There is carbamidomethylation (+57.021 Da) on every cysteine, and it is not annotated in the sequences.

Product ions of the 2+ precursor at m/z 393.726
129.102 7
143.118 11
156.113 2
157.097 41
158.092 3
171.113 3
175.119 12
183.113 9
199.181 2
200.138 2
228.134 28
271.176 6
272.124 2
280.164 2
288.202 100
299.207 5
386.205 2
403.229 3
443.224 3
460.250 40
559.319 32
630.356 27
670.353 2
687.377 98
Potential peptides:
#1 VGAVGDLR | very strong
Mods: none
Chemical formula: C33H59N11O11
Theoretical neutral mass: 785.4396 Da
Matched intensity: 96%
Bond coverage: 7 of 7
Taxon: Homo sapiens
Order not shown by the fragments: none
Peaks accounted for: {"y1": 175.119, "y2": 288.202, "y3": 403.229, "y4": 460.250, "y5": 559.319, "y5²⁺": 280.164, "y6": 630.356, "y7": 687.377, "b2": 157.097, "b3": 228.134, "y1-NH3": 158.092, "y2-NH3": 271.176, "y3-NH3": 386.205, "y4-NH3": 443.224, "y7-NH3": 670.353, "a2": 129.102, "a3": 200.138, "int AV-CO": 143.118, "int AV": 171.113, "int VGD": 272.124}

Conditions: Derived from Homo sapiens. MS/MS fragmentation: HCD.